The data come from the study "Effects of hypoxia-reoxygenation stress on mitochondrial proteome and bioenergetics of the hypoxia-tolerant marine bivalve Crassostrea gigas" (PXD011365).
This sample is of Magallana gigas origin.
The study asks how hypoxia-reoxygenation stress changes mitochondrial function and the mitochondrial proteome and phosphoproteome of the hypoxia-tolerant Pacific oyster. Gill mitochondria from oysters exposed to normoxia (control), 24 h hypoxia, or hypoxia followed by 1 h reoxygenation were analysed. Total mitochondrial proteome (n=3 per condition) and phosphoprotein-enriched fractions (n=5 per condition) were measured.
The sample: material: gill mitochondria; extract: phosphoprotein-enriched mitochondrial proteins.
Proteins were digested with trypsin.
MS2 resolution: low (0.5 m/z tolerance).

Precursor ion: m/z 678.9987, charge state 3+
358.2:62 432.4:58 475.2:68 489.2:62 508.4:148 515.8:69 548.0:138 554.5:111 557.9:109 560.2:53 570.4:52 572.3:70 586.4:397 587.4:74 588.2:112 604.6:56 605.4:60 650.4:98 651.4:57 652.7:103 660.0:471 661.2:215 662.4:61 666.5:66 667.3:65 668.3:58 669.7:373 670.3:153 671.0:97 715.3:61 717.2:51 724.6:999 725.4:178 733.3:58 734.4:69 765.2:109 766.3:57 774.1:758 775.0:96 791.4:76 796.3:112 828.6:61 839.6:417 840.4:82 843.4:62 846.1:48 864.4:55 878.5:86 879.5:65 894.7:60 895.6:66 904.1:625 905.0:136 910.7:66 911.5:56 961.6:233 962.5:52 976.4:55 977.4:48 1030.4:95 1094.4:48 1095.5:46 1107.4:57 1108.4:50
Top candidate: IDEMVEFGVPTLDERER
Posterior probability: 0.99
Modified residues: none | Chemical formula: C87H139N23O31S | Theoretical neutral mass: 2033.9728 Da | Precursor error: +0.7 ppm | Matched intensity: 52% | Backbone bonds with an ion: 10 of 16
Identified fragments: 358.2 (b3), 489.2 (b4), 508.4 (y8^2), 557.9 (y9^2), 586.4 (y10^2), 588.2 (b5), 660.0 (y11^2), 666.5 (b12^2), 717.2 (b6), 724.6 (y12^2), 774.1 (y13^2), 839.6 (y14^2), 864.4 (b7), 904.1 (y15^2), 961.6 (y16^2)